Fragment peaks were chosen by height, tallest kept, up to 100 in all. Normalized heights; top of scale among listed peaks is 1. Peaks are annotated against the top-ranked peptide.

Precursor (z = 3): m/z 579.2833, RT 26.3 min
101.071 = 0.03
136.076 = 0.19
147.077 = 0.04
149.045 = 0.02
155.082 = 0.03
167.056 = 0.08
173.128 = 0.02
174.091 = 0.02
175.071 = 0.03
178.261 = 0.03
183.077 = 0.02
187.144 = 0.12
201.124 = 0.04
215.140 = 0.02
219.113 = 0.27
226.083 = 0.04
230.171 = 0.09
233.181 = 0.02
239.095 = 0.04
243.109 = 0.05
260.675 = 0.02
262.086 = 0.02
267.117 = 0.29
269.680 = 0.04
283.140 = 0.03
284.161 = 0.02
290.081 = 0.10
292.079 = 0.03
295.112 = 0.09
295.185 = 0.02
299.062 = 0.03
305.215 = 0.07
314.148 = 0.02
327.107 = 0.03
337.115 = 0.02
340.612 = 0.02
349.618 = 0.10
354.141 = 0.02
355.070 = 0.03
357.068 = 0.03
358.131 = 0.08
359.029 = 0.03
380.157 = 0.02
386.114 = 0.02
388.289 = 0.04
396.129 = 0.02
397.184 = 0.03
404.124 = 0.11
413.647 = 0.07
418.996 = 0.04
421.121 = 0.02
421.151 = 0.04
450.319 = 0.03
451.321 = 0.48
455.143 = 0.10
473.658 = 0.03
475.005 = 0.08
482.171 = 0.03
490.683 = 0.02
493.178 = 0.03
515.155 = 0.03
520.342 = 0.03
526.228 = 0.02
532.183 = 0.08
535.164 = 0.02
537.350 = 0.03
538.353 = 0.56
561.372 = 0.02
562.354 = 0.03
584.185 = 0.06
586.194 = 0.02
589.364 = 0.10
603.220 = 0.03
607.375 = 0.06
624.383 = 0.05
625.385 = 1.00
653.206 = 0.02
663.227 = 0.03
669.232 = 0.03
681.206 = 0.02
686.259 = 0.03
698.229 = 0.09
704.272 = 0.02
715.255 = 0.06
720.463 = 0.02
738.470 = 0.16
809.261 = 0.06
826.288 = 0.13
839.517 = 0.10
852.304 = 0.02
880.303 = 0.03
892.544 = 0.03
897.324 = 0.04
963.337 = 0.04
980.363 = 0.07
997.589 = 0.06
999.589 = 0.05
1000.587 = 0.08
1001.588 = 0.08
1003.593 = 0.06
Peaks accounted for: y1 +K[TMTpro] 451.321, y2 +S 538.353, y2++ 269.680, y3 +S 625.385, y4 +I 738.470, y5 +T 839.517, b2 +YM 295.112, b3 +C[Carbamidomethyl] 455.143, b4 +E 584.185, b5 +N 698.229, b6 +Q 826.288, b7 +A 897.324, y2-H2O 520.342, y2-H2O++ 260.675, y3-H2O 607.375, y4-H2O 720.463, y6-H2O 892.544, b5-NH3 681.206, b6-NH3 809.261, b7-NH3 880.303, b8-H2O 980.363, a2 267.117, int(SS-CO) 147.077, int(IS-CO) 173.128, int(SS) 175.071, int(TI-CO) 187.144, int(IS) 201.124, int(TI) 215.140, int(NQ) 243.109, int(C[Carbamidomethyl]E-CO) 262.086, int(C[Carbamidomethyl]E) 290.081, int(MC[Carbamidomethyl]) 292.079, int(NQA) 314.148, int(C[Carbamidomethyl]EN-H2O) 386.114, int(C[Carbamidomethyl]EN) 404.124, int(MC[Carbamidomethyl]E) 421.121, int(C[Carbamidomethyl]ENQ) 532.183, int(MC[Carbamidomethyl]EN) 535.164, Imm-Q 101.071, Imm-Y 136.076, intact tag 305.215
Rank 1: YMC[Carbamidomethyl]ENQATISSK[TMTpro]
Est. probability: 99%
Formula: C66[13C]7H119N17[15N]2O25S2
Theoretical neutral mass: 1734.8241 Da
Precursor mass error: +2.3 ppm
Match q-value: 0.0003
Species: Mus musculus
Order not shown by the fragments: Y1-M2

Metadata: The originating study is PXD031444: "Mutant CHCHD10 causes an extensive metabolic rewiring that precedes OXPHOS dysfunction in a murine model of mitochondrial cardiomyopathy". The analysed material came from Mus musculus. Experimental condition: material: heart. Protease for the digest: trypsin. Setup: Orbitrap Fusion Lumos, HCD.